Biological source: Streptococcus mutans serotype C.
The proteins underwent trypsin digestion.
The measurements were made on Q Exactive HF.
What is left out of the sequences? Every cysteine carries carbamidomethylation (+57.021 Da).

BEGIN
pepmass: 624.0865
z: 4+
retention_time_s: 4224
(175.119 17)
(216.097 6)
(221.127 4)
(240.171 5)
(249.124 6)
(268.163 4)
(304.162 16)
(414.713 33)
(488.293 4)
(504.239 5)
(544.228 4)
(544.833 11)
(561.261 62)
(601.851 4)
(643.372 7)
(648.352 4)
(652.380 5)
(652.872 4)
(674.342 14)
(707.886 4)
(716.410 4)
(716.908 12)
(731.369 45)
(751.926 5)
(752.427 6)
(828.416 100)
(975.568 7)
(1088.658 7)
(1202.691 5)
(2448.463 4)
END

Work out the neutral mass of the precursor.
Mass (neutral) 2492.317 Da, computed as (m/z − 1.00728) × 4.

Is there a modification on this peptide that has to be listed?
Negative.

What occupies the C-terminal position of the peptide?
Arginine, written R.

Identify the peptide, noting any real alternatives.
* FKRPVVTFINTAGAYPGIGAEER (confidence 99%)

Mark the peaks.
175.119: y1 | 304.162: y2 | 504.239: y4 | 561.261: y5 | 674.342: y6 | 731.369: y7 | 828.416: y8 | 414.713: y8^2 | 975.568: b8 | 488.293: b8^2 | 1088.658: b9 | 544.833: b9^2 | 1202.691: b10 | 601.851: b10^2 | 652.380: b11^2 | 716.410: b13^2 | 751.926: b14^2 | 544.228: y5-NH3 | 643.372: b11-H2O^2 | 707.886: b13-NH3^2 | 216.097: internal NT | 221.127: internal TF-CO | 249.124: internal TF | 268.163: internal PGI | 752.427: b14^2 iso1

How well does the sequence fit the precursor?
We calculate m/z 624.0867, so the error is -0.3 ppm.

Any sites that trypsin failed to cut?
Cleavage was missed after K2, for a total of 1.